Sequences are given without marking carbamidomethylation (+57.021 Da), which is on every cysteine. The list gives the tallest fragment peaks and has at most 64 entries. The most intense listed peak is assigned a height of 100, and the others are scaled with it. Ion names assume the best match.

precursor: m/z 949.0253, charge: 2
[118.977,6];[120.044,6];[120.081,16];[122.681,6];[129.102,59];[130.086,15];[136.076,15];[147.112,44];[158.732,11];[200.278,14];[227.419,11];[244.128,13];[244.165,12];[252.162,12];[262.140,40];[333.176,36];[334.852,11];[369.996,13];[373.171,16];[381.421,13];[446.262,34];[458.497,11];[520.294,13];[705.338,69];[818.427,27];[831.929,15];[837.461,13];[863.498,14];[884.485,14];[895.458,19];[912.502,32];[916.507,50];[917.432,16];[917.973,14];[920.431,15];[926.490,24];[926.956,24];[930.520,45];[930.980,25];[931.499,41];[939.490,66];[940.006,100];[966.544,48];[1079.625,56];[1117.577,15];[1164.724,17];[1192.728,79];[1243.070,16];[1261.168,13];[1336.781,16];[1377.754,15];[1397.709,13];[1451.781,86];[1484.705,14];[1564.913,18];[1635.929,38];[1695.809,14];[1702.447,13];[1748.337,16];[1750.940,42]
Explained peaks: 147.112: y1, 262.140: y2, 333.176: y3, 446.262: y4, 705.338: y7, 818.427: y8, 931.499: y9, 1377.754: y13, 520.294: b4, 966.544: b8, 1079.625: b9, 1192.728: b10, 1336.781: b12, 1451.781: b13, 1635.929: b15, 1750.940: b16, 129.102: y1-H2O, 130.086: y1-NH3, 244.128: y2-H2O, 1164.724: a10, 940.006: p-H2O++, 373.171: int(IGSD), 120.081: immonium F, 136.076: immonium Y
Proposed sequence: YISRLFSVLIGSDIADK
Confidence: 0.99
Modified residues: none
Formula: C87H141N21O26
Share of listed intensity explained: 59%
Cleavages seen: 9 of 16
Observed mass: 1896.036 Da
Stretches of unproven order: Y1-R4, L5-V8, G11-S12

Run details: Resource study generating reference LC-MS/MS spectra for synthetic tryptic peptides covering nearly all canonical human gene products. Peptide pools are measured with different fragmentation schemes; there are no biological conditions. The sample: run type: standard. Fragmentation used: HCD. The sample consists of synthetic peptides.